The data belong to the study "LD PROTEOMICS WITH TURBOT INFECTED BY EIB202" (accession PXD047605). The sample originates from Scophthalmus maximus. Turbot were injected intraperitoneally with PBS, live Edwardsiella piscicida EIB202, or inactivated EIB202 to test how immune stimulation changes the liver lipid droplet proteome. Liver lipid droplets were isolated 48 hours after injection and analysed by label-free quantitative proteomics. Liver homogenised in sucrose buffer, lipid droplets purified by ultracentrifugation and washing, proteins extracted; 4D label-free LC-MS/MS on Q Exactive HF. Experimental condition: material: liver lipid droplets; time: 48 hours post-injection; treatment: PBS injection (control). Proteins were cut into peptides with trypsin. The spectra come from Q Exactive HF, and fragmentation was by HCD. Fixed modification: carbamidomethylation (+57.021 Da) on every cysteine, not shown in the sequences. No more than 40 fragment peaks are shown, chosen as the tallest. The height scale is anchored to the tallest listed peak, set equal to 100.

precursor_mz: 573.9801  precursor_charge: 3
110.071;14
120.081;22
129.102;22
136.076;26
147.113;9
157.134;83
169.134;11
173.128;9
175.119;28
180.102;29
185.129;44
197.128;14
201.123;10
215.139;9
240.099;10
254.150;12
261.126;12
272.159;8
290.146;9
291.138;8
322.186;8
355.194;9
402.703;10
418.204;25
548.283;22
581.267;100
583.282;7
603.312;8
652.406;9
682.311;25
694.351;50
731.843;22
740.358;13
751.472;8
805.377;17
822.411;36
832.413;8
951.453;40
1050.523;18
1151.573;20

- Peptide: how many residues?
  The peptide is 15 residues long.

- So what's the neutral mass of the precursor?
  Multiplying (m/z − 1.00728) by 3 gives a neutral mass of 1718.918 Da.

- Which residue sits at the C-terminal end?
  R = arginine.

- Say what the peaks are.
  y1 175.119, y2 290.146, y3 418.204, y4 581.267, y4++ 291.138, y5 694.351, y6 822.411, y7 951.453, y8 1050.523, y9 1151.573, b2 185.129, y6-NH3 805.377, y6-H2O++ 402.703, b7-H2O 652.406, b8-H2O 751.472, a2 157.134, int TV-CO 173.128, int TL-H2O 197.128, int TV 201.123, int TL 215.139, int LGT-H2O 254.150, int LGT 272.159, imm. Y 136.076

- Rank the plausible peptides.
  AILGTLTVEQIYQDR (99%)

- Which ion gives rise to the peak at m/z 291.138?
  Ion: y4++. m/z: 291.138. Corresponds to the last 4 residues (YQDR), charge 2+.